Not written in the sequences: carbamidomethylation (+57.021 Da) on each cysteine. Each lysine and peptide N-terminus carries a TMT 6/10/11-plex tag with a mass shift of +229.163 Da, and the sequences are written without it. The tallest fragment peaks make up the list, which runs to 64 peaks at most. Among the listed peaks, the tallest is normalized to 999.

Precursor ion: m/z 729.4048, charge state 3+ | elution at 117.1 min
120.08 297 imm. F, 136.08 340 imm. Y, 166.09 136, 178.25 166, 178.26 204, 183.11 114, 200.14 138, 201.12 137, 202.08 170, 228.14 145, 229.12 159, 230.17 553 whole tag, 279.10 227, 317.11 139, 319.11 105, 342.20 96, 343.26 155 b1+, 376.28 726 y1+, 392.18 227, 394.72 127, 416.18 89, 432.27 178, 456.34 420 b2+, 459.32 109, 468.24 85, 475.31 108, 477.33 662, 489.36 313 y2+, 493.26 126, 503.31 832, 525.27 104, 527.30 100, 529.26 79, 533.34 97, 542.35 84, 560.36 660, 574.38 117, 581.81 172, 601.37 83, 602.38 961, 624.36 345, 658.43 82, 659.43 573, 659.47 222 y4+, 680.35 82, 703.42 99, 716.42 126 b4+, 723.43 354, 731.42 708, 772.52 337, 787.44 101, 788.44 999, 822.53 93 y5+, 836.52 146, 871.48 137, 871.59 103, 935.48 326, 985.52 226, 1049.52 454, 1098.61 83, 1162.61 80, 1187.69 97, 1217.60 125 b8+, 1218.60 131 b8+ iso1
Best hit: LLPM[Dioxidation]QEEDFYGILK (prob. 0.90)
Modifications: dioxidation on M4
Error: +8.2 ppm
Explained intensity: 22%
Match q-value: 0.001
Protein match: Pyruvate, phosphate dikinase (Dhaf_4251, B8FUI7)
Taxon: Desulfitobacterium hafniense
Observed mass: 2185.193 Da
Order not shown by the fragments: P3-M4, Q5-D8, G11-I12

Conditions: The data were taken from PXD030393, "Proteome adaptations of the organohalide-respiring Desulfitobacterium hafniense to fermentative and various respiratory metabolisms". The material is from Desulfitobacterium hafniense DCB-2. Experimental condition: strain: DCB-2; material: cells; extract: OFF-Gel peptide fraction; fraction: 01. The peptides come from proteins digested with trypsin. Instrument = Orbitrap Fusion Lumos; fragmentation = HCD.